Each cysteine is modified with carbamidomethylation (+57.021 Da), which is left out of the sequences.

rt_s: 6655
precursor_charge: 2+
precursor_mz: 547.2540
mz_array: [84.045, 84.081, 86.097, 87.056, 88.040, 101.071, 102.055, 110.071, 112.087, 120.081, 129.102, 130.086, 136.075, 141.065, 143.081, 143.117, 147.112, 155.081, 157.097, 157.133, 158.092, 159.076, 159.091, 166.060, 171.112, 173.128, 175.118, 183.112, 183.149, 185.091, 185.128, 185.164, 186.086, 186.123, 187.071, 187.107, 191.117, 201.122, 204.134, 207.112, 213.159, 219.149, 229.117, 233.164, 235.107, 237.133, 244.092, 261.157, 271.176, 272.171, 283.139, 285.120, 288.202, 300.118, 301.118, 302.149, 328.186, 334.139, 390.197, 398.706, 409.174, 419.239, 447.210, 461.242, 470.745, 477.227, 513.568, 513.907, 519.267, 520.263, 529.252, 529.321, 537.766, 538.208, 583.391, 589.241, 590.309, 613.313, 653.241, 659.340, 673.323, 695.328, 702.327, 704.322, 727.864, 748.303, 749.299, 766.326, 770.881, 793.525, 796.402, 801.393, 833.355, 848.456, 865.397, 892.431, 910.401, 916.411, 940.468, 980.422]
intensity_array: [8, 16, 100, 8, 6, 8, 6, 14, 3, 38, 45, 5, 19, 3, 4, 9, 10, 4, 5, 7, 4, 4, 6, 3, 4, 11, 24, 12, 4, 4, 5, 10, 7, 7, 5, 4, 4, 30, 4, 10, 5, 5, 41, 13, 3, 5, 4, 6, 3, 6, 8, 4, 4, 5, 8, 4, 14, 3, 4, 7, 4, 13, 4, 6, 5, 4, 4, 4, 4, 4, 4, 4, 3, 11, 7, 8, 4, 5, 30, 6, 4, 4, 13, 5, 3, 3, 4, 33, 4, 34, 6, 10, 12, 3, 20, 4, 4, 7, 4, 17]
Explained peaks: y1 +K 147.112 | y3 +M(ox)D 409.174 | y5 +DE 653.241 | y6 +L 766.326 | y7 +V 865.397 | y8 +D 980.422 | b2 +LD 229.117 | b3 +V 328.186 | y1-18 129.102 | y1-17 130.086 | y5-64 589.241 | y6-64 702.327 | y6-17 749.299 | y7-64 801.393 | a2 201.122 | imm(E-18) 84.045 | imm(K-17) 84.081 | imm(L/I) 86.097 | imm(D) 88.040 | imm(E) 102.055
Putative IDs:
1) LDVLDEM(ox)DK - near certain
Mods: oxidation on M7 | Formula: C45H76N10O19S | Calculated monoisotopic mass: 1092.5009 Da | Explained intensity: 44% | Bond coverage: 6 of 8 | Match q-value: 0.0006 | Order not shown by the fragments: D5-E6, M7-D8

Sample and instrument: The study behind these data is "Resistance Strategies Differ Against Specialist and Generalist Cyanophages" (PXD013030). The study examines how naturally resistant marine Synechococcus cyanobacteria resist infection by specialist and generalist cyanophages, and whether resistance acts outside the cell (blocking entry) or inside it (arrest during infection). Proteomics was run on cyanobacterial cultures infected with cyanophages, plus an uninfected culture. Conditions of this sample: organism: Synechococcus; treatment: cyanophage infection. Proteins were digested with trypsin. Fragment spectra were generated by HCD and measured on Q Exactive.